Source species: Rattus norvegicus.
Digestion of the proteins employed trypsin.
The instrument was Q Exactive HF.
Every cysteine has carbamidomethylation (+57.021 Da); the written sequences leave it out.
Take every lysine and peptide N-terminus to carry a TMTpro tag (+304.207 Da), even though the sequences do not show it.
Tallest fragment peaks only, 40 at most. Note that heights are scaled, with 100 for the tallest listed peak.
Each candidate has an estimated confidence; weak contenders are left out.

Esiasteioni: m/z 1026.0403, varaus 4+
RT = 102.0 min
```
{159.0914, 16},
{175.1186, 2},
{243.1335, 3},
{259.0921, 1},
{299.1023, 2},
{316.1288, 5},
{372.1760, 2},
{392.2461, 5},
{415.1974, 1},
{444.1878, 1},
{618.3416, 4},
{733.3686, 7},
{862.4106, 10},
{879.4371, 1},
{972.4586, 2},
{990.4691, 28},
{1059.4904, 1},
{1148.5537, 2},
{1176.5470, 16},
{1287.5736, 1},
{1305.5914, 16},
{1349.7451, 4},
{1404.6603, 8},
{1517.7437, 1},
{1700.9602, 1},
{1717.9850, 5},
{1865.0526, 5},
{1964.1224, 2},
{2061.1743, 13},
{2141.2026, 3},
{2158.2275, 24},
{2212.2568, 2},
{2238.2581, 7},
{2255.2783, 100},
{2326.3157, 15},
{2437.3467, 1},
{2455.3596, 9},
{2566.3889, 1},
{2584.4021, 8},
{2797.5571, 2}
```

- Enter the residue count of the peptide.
  Its length is 34 residues.

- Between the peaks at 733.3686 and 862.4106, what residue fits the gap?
  Here the gap is 129.0420, a match for glutamate (E) with its residue mass of 129.0426.

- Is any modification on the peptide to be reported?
  No, nothing to report.

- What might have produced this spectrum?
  {"SPEDEQWEVLEEAPPPVFPLRPGGLPGLGTWLQR": "very high, 99%"}

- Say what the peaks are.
  159.0914 is W immonium; 175.1186 is y(1); 243.1335 is internal LE; 259.0921 is internal EE; 316.1288 is internal WE; 372.1760 is internal LEE; 392.2461 is b(1); 415.1974 is internal WEV; 444.1878 is internal EQW; 618.3416 is b(3); 733.3686 is b(4); 862.4106 is b(5); 972.4586 is b(6)-H2O; 990.4691 is b(6); 1148.5537 is a(7); 1176.5470 is b(7); 1287.5736 is b(8)-H2O; 1305.5914 is b(8); 1404.6603 is b(9); 1517.7437 is b(10); 1700.9602 is y(16)-NH3; 1717.9850 is y(16); 1865.0526 is y(17); 1964.1224 is y(18); 2061.1743 is y(19); 2141.2026 is y(20)-NH3; 2158.2275 is y(20); 2238.2581 is y(21)-NH3; 2255.2783 is y(21); 2326.3157 is y(22); 2437.3467 is y(23)-H2O; 2455.3596 is y(23); 2566.3889 is y(24)-H2O; 2584.4021 is y(24)

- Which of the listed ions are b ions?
  b1, b3, b4, b5, b6, b7, b8, b9 and b10.